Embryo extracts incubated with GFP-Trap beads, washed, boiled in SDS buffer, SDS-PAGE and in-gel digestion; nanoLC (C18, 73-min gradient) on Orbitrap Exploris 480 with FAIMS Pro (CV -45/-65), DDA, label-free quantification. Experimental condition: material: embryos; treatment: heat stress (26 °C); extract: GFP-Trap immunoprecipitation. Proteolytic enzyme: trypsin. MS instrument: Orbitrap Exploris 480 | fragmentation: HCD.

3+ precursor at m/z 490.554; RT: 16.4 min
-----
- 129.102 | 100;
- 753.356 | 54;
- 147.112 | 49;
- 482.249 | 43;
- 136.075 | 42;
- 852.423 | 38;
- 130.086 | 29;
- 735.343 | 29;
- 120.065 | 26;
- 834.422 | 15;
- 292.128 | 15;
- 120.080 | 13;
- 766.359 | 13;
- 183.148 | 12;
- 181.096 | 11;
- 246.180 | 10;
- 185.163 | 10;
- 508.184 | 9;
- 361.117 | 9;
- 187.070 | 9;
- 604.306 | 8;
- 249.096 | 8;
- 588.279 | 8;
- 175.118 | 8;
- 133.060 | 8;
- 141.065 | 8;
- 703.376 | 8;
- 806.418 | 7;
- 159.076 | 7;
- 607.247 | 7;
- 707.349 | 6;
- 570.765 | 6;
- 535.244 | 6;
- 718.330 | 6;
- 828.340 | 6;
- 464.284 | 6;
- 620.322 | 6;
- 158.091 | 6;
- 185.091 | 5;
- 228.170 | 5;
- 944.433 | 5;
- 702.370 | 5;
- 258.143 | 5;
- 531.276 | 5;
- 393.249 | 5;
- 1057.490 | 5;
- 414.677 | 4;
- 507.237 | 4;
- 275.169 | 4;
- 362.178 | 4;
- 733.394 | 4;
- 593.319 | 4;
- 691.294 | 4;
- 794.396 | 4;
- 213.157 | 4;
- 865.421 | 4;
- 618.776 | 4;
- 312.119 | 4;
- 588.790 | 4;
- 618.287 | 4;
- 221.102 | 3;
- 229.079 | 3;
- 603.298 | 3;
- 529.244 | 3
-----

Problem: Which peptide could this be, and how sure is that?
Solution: (+42.01)-GETAAAVHDDADQK
Reliability: 99%
Competing matches: none

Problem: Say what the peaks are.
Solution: 129.102 (y_1-H2O); 130.086 (y_1-NH3); 147.112 (y_1); 229.079 (b_2); 258.143 (y_2-NH3); 275.169 (y_2); 312.119 (b_3-H2O); 414.677 (y_7^2); 535.244 (y_10^2); 570.765 (y_11^2); 691.294 (y_6); 828.340 (y_7)

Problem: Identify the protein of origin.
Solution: Lupus La protein (ssb-1, O01806), residues 2 to 15.

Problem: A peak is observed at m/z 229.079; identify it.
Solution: The m/z 229.079 peak is b_2, meaning the first 2 residues (GE), charge 1+.

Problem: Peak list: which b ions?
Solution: b2.